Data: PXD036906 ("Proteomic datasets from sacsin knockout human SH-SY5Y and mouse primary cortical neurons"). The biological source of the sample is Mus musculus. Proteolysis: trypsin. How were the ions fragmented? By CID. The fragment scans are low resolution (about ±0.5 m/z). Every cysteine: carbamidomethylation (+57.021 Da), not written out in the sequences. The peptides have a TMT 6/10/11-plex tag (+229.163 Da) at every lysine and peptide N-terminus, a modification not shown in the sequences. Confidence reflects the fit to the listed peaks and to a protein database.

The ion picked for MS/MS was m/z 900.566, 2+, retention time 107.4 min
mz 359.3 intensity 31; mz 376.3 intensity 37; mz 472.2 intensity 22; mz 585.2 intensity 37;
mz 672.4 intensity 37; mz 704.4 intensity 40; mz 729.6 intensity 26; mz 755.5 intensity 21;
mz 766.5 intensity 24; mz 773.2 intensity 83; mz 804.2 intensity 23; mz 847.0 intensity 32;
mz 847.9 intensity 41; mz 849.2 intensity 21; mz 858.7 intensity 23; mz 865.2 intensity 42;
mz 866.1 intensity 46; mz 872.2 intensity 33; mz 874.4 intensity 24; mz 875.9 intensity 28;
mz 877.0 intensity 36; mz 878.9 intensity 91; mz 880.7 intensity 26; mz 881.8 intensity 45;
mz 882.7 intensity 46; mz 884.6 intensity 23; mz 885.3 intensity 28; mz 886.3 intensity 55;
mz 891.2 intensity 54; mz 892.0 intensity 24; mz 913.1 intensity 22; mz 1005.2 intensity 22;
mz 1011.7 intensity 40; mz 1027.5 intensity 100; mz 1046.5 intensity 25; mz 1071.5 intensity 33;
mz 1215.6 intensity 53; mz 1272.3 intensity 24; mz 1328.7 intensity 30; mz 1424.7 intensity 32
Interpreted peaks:
  376.3 y1
  704.4 y4
  1027.5 y7
  1215.6 y9
  1328.7 y10
  359.3 b1
  472.2 b2
  585.2 b3
  672.4 b4
  773.2 b5
  1424.7 b11
  755.5 b5-H2O
  891.2 precursor-H2O++
Call: EILSTPLLTVQK (near certain)
Modifications: only the fixed ones | Theoretical neutral mass: 1799.1174 Da | Bond coverage: 7 of 11 | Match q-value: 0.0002 | Source protein: 5-taurinomethyluridine-[tRNA] synthase subunit MTO1, mitochondrial (Mto1, Q923Z3) | Residues: 140-151 | Residues whose order the peaks leave open: P6-L8, T9-Q11